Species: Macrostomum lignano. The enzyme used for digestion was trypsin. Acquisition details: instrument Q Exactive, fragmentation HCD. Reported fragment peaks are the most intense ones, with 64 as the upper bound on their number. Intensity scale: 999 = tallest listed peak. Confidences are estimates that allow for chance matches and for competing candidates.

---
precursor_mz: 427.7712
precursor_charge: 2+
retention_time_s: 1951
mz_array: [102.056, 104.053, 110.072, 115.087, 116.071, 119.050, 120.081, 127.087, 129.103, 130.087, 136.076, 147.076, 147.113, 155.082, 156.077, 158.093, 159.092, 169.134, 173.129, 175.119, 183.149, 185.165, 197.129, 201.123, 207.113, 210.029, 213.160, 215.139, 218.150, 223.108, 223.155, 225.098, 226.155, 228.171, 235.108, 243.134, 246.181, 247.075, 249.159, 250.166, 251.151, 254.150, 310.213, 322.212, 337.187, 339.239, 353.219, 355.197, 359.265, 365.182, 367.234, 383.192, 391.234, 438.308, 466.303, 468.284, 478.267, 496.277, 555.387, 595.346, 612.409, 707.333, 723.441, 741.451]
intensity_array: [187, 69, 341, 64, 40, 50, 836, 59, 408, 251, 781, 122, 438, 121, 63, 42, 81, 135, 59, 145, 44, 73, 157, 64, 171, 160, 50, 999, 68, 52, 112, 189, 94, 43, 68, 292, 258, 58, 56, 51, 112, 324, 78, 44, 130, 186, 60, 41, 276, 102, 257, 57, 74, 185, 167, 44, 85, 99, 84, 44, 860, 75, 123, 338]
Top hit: LEGPVLVK
Est. probability: 0.99
Mods: none
Molecular formula: C40H71N9O11
Precursor error: +0.6 ppm
Backbone bonds with an ion: 6 of 7
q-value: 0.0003
Peak identities:
m/z 102.056: immonium E
m/z 129.103: y1-18
m/z 130.087: y1-17
m/z 147.113: y1
m/z 215.139: a2
m/z 228.171: y2-18
m/z 243.134: b2
m/z 246.181: y2
m/z 254.150: internal GPV
m/z 310.213: internal PVL
m/z 359.265: y3
m/z 367.234: internal GPVL
m/z 383.192: internal EGPV
m/z 468.284: a5
m/z 478.267: b5-18
m/z 496.277: b5
m/z 555.387: y5
m/z 612.409: y6
m/z 723.441: y7-18
m/z 741.451: y7